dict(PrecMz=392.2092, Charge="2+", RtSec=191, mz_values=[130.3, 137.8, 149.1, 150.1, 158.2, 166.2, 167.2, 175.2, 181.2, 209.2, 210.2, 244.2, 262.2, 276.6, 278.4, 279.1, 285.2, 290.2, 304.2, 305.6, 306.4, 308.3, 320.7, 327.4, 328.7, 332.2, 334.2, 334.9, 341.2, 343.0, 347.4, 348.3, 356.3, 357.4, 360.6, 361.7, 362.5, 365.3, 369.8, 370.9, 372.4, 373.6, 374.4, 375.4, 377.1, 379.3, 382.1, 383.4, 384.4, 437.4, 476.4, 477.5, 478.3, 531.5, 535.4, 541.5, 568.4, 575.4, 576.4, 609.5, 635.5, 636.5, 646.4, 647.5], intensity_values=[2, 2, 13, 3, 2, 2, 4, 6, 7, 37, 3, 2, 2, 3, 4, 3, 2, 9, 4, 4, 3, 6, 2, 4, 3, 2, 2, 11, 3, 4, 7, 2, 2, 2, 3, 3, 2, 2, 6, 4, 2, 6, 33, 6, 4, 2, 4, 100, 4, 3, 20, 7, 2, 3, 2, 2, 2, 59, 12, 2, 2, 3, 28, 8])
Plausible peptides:
#1 HAVETAR 95%
Mods: none
Calculated monoisotopic mass: 782.4035 Da
Error: +0.4 ppm
Intensity explained: 62%
Bonds covered: 5 of 6
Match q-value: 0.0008
Precursor neutral mass: 782.404 Da
Peak labels: y1 = 175.2 | a2 = 181.2 | b2 = 209.2 | b3-H2O = 290.2 | b3 = 308.3 | y3 = 347.4 | precursor-H2O^2 = 383.4 | b4 = 437.4 | y4 = 476.4 | y4 M+1 = 477.5 | y5 = 575.4 | y5 M+1 = 576.4 | y6 = 646.4 | y6 M+1 = 647.5

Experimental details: Organism(s): Magallana gigas. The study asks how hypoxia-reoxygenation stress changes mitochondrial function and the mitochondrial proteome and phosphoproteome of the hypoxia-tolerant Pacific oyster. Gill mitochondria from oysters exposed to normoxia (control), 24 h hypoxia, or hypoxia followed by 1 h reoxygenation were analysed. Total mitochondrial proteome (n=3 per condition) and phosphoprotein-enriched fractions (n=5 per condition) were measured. Sample conditions: material: gill mitochondria. The digest was prepared with trypsin. Which fragmentation method? CID. The fragment scans are low resolution (about ±0.5 m/z).